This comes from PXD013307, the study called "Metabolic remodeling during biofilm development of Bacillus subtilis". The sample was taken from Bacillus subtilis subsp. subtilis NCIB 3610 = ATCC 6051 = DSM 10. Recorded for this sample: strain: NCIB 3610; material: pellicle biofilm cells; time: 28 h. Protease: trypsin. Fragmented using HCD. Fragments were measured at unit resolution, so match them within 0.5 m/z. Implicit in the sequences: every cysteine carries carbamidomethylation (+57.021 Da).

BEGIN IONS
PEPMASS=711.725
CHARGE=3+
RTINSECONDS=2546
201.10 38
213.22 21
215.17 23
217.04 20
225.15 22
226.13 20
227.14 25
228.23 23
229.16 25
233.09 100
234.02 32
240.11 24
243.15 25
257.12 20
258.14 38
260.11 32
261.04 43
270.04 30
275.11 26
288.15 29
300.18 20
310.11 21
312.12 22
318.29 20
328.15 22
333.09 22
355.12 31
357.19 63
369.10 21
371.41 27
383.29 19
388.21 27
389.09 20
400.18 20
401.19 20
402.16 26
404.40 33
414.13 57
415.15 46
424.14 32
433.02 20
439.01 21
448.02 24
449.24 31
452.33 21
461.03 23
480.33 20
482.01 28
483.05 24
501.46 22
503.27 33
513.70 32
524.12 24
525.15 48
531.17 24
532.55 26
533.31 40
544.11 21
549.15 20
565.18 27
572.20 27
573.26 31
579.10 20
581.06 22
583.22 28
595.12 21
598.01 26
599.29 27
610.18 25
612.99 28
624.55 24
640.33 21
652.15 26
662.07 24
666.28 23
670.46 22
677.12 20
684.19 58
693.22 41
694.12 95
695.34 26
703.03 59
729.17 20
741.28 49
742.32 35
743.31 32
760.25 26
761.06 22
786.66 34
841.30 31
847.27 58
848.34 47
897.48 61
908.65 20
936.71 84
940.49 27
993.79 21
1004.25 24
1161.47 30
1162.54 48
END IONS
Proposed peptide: HKLTAQEIEDAPAIIVAADK (very strong)
Formula: C94H157N25O31; Share of listed intensity explained: 12%; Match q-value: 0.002; Protein match: PTS system fructose-specific EIIABC component (fruA, P71012)
Fragment assignments: 333.09 y3 | 404.40 y4 | 480.33 b4 | 503.27 y5 | 583.22 b10²⁺ | 599.29 y6-NH3 | 703.03 b13²⁺ | 897.48 y9 | 936.71 b18²⁺